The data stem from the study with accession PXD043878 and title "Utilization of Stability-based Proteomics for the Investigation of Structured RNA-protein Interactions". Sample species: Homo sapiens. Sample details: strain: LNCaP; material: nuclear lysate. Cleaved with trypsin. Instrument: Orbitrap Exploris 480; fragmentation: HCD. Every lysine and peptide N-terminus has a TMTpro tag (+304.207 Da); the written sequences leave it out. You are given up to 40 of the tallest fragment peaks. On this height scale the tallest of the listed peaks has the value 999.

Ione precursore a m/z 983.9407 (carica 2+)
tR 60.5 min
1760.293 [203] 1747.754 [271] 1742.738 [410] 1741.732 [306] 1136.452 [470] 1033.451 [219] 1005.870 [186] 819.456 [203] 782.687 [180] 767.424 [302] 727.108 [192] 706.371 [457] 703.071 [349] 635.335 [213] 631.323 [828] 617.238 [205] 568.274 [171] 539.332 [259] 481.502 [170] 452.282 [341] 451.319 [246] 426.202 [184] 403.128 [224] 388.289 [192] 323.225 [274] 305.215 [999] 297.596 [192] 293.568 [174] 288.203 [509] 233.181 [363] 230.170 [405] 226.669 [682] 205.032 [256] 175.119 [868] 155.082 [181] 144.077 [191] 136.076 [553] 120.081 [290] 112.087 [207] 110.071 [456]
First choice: FSLDCPSCDM[+15.9949]MELR (possible); or FSLDCPSCDMM[+15.9949]ELR (possible)
These differ only in where the modification sits.
What each peak is for the first candidate:
305.215,tag ion
175.119,y1
631.323,y5-CH4SO
288.203,y2
1136.452,y10-CH4SO
452.282,b1
767.424,b4
120.081,imm(F)
1033.451,y9-CH4SO
112.087,imm(R-NH3)